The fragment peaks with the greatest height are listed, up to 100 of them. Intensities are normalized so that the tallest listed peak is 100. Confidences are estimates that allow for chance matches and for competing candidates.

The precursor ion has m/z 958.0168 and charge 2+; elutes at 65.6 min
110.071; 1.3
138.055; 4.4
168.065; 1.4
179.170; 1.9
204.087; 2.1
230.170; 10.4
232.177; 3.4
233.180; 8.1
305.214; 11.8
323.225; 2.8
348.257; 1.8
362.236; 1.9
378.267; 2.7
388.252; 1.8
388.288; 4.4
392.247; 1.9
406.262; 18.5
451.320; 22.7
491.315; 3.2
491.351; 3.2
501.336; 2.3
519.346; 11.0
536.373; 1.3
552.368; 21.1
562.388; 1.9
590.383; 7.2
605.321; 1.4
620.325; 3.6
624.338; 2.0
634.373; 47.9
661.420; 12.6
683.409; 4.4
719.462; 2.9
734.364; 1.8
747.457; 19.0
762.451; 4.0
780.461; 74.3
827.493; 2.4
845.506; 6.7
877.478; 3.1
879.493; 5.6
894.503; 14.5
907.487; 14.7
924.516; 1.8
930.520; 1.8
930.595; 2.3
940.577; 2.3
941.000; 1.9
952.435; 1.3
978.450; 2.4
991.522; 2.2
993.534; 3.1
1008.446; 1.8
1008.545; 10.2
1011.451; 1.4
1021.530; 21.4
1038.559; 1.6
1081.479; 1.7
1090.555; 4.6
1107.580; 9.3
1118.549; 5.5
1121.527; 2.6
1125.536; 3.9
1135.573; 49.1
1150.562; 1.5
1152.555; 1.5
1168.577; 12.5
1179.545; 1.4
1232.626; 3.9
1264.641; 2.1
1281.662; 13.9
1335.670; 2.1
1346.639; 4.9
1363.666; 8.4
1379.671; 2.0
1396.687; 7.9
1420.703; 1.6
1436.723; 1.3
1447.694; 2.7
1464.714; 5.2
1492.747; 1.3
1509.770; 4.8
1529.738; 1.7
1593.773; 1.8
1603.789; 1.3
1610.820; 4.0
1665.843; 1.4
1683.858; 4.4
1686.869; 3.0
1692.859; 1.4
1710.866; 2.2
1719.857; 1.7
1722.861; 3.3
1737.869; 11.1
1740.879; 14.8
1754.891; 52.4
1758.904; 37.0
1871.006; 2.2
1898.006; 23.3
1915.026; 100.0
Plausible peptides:
1. [TMTpro]-TIDLC[Carbamidomethyl]NNPMTK[TMTpro], probability 0.99
Mods: a TMTpro tag on the N-terminus, carbamidomethylation on C5 and a TMTpro tag on K11 | Molecular formula: C69[13C]14H141N17[15N]4O25S2 | Precursor error: -0.5 ppm | Intensity explained: 65% | Bond coverage: 10 of 10 | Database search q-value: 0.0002 | Neutral mass: 1914.019 Da | Order taken from the database: none
Fragment matches:
451.320,y1 +K[TMTpro]
552.368,y2 +T
683.409,y3 +M
780.461,y4 +P
894.503,y5 +N
1008.545,y6 +N
1168.577,y7 +C[Carbamidomethyl]
1281.662,y8 +L
1396.687,y9 +D
1509.770,y10 +I
406.262,b1 +[TMTpro]-T
519.346,b2 +I
634.373,b3 +D
747.457,b4 +L
907.487,b5 +C[Carbamidomethyl]
1021.530,b6 +N
1135.573,b7 +N
1232.626,b8 +P
1363.666,b9 +M
1464.714,b10 +T
762.451,y4-18
877.478,y5-17
991.522,y6-17
1150.562,y7-18
1264.641,y8-17
1379.671,y9-17
1492.747,y10-17
501.336,b2-18
1118.549,b7-17
1346.639,b9-17
1447.694,b10-17
378.267,a1
491.351,a2
719.462,a4
879.493,a5
993.534,a6
1107.580,a7
1335.670,a9
1436.723,a10
1915.026,parent
305.214,tag ion

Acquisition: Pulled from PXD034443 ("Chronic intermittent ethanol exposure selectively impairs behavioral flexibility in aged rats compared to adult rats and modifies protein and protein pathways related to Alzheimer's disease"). Material from Rattus norvegicus was analysed. Experimental condition: material: hippocampus; time: aged (70 weeks old at start); tmt mix: ethanol gavage and water gavage rats; fraction: 8. The digesting enzyme was trypsin. Measured on Q Exactive HF.